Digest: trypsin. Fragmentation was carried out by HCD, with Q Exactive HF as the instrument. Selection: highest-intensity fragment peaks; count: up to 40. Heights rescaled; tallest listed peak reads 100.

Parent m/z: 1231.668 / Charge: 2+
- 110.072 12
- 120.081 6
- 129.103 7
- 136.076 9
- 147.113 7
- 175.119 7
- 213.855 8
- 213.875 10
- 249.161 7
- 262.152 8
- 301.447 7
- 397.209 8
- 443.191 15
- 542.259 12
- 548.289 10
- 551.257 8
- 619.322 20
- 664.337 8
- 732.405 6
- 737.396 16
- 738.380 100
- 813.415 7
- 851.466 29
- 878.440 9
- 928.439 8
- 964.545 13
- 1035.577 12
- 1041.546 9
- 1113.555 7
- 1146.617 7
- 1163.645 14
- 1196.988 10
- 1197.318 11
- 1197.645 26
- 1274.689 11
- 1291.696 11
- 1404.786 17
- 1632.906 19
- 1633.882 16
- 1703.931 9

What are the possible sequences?
LYTNGPLADILQQALLPVVDHAT
Chance of being right: 0.99

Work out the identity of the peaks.
443.19 y4; 542.26 y5; 738.38 y7; 851.47 y8; 964.55 y9; 1035.58 y10; 1163.65 y11; 1291.70 y12; 1404.79 y13; 1632.91 y15; 1703.93 y16; 1146.62 y11-NH3; 1274.69 y12-NH3; 813.42 b8-NH3; 928.44 b9-NH3; 249.16 a2; 397.21 internal PLAD; 619.32 internal PVVDHA; 110.07 imm. H; 136.08 imm. Y

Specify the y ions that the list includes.
y4, y5, y7, y8, y9, y10, y11, y12, y13, y15 and y16.